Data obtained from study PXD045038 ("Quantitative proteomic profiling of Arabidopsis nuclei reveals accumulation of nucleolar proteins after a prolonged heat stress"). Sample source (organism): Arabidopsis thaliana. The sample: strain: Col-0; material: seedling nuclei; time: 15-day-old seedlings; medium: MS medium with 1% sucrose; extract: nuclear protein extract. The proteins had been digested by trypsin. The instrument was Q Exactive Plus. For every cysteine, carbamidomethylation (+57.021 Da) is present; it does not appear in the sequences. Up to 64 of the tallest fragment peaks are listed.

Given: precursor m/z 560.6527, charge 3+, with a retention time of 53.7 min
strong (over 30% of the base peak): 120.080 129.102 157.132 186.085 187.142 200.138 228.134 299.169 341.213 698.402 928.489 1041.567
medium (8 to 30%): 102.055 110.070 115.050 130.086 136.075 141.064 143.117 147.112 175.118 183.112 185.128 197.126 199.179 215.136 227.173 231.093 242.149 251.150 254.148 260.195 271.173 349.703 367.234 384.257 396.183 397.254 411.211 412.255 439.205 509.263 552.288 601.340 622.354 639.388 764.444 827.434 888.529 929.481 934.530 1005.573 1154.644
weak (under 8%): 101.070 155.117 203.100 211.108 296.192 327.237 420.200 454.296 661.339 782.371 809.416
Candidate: GGALLNIITEPGFHLK (prob. 99%)
Modifications: none
Elemental formula: C78H126N20O21
Mass error: -2.6 ppm
Bonds covered: 13 of 15
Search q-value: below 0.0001
Interpreted peaks: y6 (698.40), y8 (928.49), b3 (186.09), imm. F (120.08), y1-H2O (129.10), y9 (1041.57), b4 (299.17), a4 (271.17), internal GAL (242.15), imm. E (102.06), internal PGFHL (552.29), y1 (147.11), y3 (397.25), y5 (601.34), b6-NH3 (509.26), internal PGFH (439.21), b2 (115.05), y1-NH3 (130.09), b7-NH3 (622.35), y6²⁺ (349.70), y7 (827.43), b5 (412.26), a5 (384.26), y2 (260.20), imm. H (110.07), y10 (1154.64), b7 (639.39), y7-H2O (809.42)